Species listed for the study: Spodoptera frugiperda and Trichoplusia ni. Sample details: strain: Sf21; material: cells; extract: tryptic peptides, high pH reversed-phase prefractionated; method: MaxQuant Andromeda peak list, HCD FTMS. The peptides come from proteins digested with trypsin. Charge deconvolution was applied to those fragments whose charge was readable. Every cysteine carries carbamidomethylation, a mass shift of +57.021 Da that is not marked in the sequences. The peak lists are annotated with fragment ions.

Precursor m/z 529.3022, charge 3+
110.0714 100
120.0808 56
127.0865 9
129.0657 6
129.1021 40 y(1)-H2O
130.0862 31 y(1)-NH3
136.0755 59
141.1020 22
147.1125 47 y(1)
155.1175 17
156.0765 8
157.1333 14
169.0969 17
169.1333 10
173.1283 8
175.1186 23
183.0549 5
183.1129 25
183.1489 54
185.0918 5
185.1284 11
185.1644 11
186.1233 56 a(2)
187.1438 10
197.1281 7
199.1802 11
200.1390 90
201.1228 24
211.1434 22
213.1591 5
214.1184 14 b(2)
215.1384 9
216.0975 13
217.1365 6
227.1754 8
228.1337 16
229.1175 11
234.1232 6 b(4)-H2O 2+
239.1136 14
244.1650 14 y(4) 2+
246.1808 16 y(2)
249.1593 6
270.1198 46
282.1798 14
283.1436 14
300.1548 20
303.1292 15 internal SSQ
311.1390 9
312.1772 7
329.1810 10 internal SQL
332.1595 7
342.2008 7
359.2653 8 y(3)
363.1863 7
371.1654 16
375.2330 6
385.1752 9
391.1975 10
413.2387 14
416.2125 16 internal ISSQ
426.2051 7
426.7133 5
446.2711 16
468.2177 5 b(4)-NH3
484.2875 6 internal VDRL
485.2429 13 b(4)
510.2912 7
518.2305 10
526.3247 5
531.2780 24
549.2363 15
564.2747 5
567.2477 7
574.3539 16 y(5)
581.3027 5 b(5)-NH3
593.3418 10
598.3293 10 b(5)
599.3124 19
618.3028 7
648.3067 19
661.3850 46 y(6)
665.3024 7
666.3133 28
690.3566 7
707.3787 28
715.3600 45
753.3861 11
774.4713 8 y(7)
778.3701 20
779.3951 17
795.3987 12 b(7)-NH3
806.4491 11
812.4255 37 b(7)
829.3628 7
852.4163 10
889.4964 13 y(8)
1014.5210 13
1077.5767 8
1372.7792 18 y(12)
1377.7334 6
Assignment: NVDRLVDISSQLVK - 99%
PTMs: none | Molecular formula: C68H120N20O23 | Theoretical neutral mass: 1584.8835 Da | Error: +0.8 ppm | Matched intensity: 27% | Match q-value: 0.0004 | Order not shown by the fragments: N1-V2, D3-R4